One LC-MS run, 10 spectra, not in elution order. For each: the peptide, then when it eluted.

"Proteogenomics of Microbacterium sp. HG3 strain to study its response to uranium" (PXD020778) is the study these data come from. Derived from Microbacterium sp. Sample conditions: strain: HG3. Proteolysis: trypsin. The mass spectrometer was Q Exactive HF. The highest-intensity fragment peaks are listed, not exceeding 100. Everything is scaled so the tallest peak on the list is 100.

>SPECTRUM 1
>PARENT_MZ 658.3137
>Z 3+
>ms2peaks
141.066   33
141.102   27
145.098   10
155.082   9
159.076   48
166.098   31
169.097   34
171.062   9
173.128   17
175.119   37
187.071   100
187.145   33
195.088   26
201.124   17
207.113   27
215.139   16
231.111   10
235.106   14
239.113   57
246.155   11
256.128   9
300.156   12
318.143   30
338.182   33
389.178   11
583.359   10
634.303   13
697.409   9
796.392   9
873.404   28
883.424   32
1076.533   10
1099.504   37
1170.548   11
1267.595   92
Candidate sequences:
#1 GELSFTAPASESGSGKEYR 0.99
Peak annotations: 141.10 int AP-CO, 159.08 a2+, 169.10 int AP, 173.13 int LS-CO, 175.12 y1+, 187.07 b2+, 201.12 int LS, 207.11 int SF-CO, 235.11 int SF, 256.13 int PAS, 300.16 b3+, 338.18 y2+, 634.30 y12++, 796.39 y7+, 883.42 y8+, 1099.50 y10+, 1170.55 y11+, 1267.60 y12+
Retention time: 36.9 min

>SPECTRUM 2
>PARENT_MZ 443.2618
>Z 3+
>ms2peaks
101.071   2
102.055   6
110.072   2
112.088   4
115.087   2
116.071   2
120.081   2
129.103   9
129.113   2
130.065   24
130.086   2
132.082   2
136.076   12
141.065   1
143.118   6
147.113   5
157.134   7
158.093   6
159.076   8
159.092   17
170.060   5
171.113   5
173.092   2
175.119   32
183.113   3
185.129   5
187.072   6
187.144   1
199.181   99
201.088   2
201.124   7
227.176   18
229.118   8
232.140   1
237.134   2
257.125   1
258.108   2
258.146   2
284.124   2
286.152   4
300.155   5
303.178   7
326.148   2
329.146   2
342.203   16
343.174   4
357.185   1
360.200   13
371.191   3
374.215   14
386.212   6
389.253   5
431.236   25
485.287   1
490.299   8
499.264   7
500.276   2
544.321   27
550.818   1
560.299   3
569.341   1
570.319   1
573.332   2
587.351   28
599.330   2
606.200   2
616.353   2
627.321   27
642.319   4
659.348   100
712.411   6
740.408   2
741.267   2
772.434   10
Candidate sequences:
#1 TVLLEIDLQGAR 0.90
Peak annotations: 101.07 imm(Q), 102.06 imm(E), 112.09 imm(R-NH3), 129.11 imm(R), 158.09 y1-NH3+, 175.12 y1+, 183.11 b2-H2O+, 201.12 b2+, 257.13 int QGA, 286.15 y3-NH3+, 303.18 y3+, 342.20 int IDL, 431.24 y4+, 544.32 y5+, 642.32 y6-NH3+, 659.35 y6+, 772.43 y7+
Apparently also in the isolation window: RLNDAGIPTTLR/3 at m/z 442.92, with 389.25 y3+, 490.30 y4+, 499.26 b4+, 587.35 y5+, 627.32 b6+, 740.41 b7+
Retention time: 35.4 min

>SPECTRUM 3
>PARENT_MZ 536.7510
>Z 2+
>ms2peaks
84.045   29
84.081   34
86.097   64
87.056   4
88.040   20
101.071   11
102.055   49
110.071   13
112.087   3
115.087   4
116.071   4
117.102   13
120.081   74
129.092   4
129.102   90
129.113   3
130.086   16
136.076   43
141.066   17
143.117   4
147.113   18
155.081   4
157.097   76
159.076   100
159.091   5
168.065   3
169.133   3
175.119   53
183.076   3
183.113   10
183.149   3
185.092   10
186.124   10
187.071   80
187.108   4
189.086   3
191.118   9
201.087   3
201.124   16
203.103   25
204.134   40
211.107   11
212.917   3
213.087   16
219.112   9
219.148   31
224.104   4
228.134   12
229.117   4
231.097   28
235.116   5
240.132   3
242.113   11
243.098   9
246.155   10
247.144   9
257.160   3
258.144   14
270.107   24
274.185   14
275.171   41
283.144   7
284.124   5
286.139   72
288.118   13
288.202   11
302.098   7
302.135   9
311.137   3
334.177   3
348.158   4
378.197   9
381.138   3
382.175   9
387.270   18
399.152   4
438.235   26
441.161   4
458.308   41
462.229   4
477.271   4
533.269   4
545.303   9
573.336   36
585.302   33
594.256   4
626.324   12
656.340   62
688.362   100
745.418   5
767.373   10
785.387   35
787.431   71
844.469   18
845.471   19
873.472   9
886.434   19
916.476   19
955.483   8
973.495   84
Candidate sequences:
#1 DATEAFYAGK 0.99
Peak annotations: 84.05 imm(E-H2O), 84.08 imm(K-NH3), 88.04 a1+, 102.06 imm(E), 120.08 imm(F), 129.10 y1-H2O+, 130.09 y1-NH3+, 136.08 imm(Y), 147.11 y1+, 159.08 a2+, 186.12 y2-H2O+, 187.07 b2+, 187.11 y2-NH3+, 204.13 y2+, 257.16 y3-H2O+, 258.14 y3-NH3+, 270.11 b3-H2O+, 275.17 y3+, 284.12 int ATE-H2O, 288.12 b3+, 302.14 int ATE, 348.16 int EAF, 382.18 int AFY, 399.15 b4-H2O+, 438.24 y4+, 585.30 y5+, 656.34 y6+, 767.37 y7-H2O+, 785.39 y7+, 886.43 y8+
Apparently also in the isolation window: VGEVDDALVR/2 at m/z 536.78, with 157.10 b2+, 175.12 y1+, 274.19 y2+, 286.14 b3+, 387.27 y3+, 458.31 y4+, 573.34 y5+, 688.36 y6+, 787.43 y7+, 916.48 y8+, 973.50 y9+
Retention time: 37.2 min

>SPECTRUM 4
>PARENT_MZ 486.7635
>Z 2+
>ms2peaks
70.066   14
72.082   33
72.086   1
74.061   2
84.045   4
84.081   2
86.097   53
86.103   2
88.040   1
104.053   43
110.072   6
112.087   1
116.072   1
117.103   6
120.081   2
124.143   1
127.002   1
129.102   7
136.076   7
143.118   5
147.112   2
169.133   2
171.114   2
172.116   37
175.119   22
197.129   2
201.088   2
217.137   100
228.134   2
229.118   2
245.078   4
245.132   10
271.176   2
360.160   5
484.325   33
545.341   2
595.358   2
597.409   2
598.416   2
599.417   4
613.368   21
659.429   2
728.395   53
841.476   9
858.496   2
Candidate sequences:
#1 MIDEPVLR 0.99
Peak annotations: 70.07 imm(P), 72.08 imm(V), 84.05 imm(E-H2O), 86.10 imm(L/I), 88.04 imm(D), 104.05 imm(M), 112.09 imm(R-NH3), 169.13 int PV-CO, 175.12 y1+, 197.13 int PV, 217.14 a2+, 229.12 int ID, 245.08 int DE, 245.13 b2+, 271.18 y2-NH3+, 360.16 b3+, 484.33 y4+, 595.36 y5-H2O+, 613.37 y5+, 728.40 y6+, 841.48 y7+
Retention time: 41.9 min

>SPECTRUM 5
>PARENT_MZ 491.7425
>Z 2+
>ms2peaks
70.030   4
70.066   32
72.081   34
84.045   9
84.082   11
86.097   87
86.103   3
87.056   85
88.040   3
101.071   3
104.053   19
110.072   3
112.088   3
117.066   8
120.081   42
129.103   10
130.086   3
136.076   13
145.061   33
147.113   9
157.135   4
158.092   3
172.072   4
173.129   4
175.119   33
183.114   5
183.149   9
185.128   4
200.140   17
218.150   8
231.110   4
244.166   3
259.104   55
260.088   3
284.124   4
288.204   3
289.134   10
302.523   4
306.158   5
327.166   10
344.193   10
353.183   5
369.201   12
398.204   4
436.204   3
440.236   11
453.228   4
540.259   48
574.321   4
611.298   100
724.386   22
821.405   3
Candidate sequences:
#1 SGNIASFMR 0.99
Peak annotations: 86.10 imm(L/I), 87.06 imm(N), 104.05 imm(M), 112.09 imm(R-NH3), 117.07 a2+, 120.08 imm(F), 145.06 b2+, 157.14 int IA-CO, 158.09 y1-NH3+, 172.07 int GN, 175.12 y1+, 185.13 int IA, 231.11 a3+, 259.10 b3+, 289.13 y2-NH3+, 306.16 y2+, 436.20 y3-NH3+, 453.23 y3+, 540.26 y4+, 611.30 y5+, 724.39 y6+, 821.41 y7-NH3+
Retention time: 46.5 min

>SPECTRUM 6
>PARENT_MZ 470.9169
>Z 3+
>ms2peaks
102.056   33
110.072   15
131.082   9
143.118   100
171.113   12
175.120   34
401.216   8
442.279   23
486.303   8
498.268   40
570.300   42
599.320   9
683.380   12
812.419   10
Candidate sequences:
#1 ARAEAALETPPER 0.99
Peak annotations: 102.06 imm(E), 175.12 y1+, 401.22 y3+, 498.27 y4+, 570.30 b6+, 599.32 y5+, 683.38 b7+
Retention time: 14.3 min

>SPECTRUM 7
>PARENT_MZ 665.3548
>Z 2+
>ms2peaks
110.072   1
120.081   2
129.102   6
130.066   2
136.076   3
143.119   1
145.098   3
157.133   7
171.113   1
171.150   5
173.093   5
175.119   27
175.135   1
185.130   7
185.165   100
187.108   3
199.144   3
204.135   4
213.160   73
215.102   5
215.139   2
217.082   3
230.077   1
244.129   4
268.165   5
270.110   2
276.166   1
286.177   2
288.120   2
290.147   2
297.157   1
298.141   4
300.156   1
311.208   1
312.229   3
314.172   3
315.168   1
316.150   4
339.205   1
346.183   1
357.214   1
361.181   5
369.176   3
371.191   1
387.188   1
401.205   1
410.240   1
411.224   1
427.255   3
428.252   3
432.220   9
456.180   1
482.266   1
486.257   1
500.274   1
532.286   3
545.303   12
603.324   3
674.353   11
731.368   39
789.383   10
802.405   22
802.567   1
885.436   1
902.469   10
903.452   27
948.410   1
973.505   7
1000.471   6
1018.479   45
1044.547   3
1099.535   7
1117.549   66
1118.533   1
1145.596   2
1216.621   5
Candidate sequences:
#1 IVVDTAGELAADR 0.99
Peak annotations: 145.10 int TA-CO, 171.15 int VV-CO, 173.09 int TA, 175.12 y1+, 185.17 a2+, 187.11 int VD-CO, 199.14 int VV, 213.16 b2+, 215.10 int VD, 217.08 int DT, 270.11 int DTA-H2O, 288.12 int DTA, 290.15 y2+, 298.14 int VDT-H2O, 300.16 int GEL, 312.23 b3+, 314.17 int VVD, 316.15 int VDT, 361.18 y3+, 371.19 int AGEL, 387.19 int VDTA, 427.26 b4+, 432.22 y4+, 545.30 y5+, 674.35 y6+, 731.37 y7+, 802.41 y8+, 885.44 y9-H2O+, 903.45 y9+, 1000.47 y10-H2O+, 1018.48 y10+, 1099.54 y11-H2O+, 1117.55 y11+, 1216.62 y12+
Apparently also in the isolation window: ALTAAIDAASVGNR/2 at m/z 665.36, with 185.13 b2+, 286.18 b3+, 346.18 y3+, 357.21 b4+, 428.25 b5+, 532.29 y5+, 603.32 y6+, 789.38 y8+, 902.47 y9+, 973.51 y10+, 1044.55 y11+, 1145.60 y12+
Retention time: 45.9 min

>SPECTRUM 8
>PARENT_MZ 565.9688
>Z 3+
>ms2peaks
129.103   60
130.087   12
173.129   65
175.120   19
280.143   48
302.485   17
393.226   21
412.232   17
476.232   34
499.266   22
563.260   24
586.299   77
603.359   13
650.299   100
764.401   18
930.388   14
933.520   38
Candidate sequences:
#1 AAHLPITTGAISSPM(ox)GR 0.99
Peak annotations: 175.12 y1+, 280.14 b3+, 393.23 b4+, 412.23 y4-CH4SO+, 476.23 y4+, 499.27 y5-CH4SO+, 563.26 y5+, 586.30 y6-CH4SO+, 603.36 b6+, 650.30 y6+, 933.52 b10+
Retention time: 39.3 min

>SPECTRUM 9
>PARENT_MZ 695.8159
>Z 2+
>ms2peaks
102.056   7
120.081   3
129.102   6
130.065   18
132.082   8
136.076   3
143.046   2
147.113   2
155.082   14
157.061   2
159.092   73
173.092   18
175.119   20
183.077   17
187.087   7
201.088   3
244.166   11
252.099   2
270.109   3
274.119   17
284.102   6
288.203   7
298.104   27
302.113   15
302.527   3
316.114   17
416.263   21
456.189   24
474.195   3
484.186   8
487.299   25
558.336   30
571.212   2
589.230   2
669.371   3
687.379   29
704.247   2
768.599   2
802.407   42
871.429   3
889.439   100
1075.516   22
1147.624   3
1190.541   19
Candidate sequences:
#1 EADWSDEAAGALR 0.99
Peak annotations: 102.06 a1+, 159.09 imm(W), 173.09 a2+, 175.12 y1+, 183.08 b2-H2O+, 201.09 b2+, 274.12 int WS, 288.20 y2+, 298.10 b3-H2O+, 302.11 int DW, 316.11 b3+, 416.26 y4+, 484.19 b4-H2O+, 487.30 y5+, 558.34 y6+, 571.21 b5-H2O+, 589.23 b5+, 669.37 y7-H2O+, 687.38 y7+, 704.25 b6+, 802.41 y8+, 871.43 y9-H2O+, 889.44 y9+, 1075.52 y10+, 1190.54 y11+
Retention time: 55.9 min

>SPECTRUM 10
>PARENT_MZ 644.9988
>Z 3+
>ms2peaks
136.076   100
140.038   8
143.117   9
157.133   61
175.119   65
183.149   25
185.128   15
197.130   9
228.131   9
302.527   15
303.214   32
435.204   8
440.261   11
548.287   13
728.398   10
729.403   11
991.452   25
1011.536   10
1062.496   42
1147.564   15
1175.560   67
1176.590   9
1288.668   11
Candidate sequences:
#1 AIDQYREDALIPLMER 0.99
Peak annotations: 136.08 imm(Y), 157.13 a2+, 175.12 y1+, 185.13 b2+, 435.20 y3+, 548.29 y4+, 991.45 b8+, 1062.50 b9+, 1175.56 b10+, 1288.67 b11+
Retention time: 75.6 min